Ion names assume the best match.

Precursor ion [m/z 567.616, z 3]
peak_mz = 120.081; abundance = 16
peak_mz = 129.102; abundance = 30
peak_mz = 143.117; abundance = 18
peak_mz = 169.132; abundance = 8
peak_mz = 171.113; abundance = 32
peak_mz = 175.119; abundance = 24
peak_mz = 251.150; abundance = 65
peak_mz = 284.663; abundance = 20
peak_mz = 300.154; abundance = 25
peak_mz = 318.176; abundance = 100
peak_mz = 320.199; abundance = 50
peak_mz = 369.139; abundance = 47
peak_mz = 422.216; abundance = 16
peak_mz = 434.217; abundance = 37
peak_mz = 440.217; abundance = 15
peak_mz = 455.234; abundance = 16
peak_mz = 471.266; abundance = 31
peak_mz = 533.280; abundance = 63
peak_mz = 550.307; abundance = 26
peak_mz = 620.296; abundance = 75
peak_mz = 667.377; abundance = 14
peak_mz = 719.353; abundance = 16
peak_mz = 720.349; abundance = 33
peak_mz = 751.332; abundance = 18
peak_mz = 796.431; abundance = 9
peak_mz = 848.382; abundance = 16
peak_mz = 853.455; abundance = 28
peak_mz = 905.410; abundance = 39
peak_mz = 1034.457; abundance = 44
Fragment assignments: 175.12 [y1 +R] | 434.22 [y3 +MQ] | 620.30 [y4 +W] | 751.33 [y5 +M] | 848.38 [y6 +P] | 905.41 [y7 +G] | 1034.46 [y8 +E] | 471.27 [b4] | 284.66 [b5(2+) +P] | 796.43 [b7 +VE] | 853.46 [b8 +G] | 550.31 [b5-18]
Best hit: VSRQPVEGPMWMQR
Certainty: high, 99%
Mods: none
Intensity explained: 39%
Backbone bonds with an ion: 9 of 13
Source protein: Xanthine permease (xanP, Q88FU0)
Species: Pseudomonas putida
Measured neutral mass: 1699.826 Da

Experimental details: The sample was prepared from Pseudomonas putida KT2440. Sample conditions: strain: PaW85 (KT2440 isogenic); material: whole cells; genotype: rluA deletion; medium: M9 glucose + casamino acids; time: mid-log phase. Protease used: trypsin. Data were collected on LTQ Orbitrap XL.